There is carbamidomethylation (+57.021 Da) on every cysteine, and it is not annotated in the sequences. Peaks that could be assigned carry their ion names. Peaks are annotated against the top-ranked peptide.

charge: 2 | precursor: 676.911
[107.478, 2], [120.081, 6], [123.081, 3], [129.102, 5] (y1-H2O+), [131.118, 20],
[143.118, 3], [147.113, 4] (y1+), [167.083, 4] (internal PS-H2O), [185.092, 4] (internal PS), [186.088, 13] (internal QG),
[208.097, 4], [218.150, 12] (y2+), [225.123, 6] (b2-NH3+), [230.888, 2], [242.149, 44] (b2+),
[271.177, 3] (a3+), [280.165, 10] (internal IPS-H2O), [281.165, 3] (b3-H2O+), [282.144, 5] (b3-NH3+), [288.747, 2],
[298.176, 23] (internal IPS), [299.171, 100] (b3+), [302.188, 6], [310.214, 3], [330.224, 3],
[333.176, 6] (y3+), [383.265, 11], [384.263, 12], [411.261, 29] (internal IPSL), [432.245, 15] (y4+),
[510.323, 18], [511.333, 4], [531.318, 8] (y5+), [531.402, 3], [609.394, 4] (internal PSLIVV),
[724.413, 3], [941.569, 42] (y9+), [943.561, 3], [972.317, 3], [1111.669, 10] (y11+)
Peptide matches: {"IQGIPSLIVVDAK": "99%"}
PTMs: none
Molecular formula: C62H109N15O18
Share of listed intensity explained: 76%
Cleavages seen: 8 of 12
Precursor neutral mass: 1351.807 Da
Stretches of unproven order: I1-Q2, P5-I8

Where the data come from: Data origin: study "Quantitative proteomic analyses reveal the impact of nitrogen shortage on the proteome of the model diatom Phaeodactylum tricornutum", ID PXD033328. The sample is from Phaeodactylum tricornutum. Experimental condition: strain: Pt1 CCMP2561; material: cells; time: 7 days. The digesting enzyme was trypsin. Acquisition details: instrument Q Exactive HF, fragmentation HCD.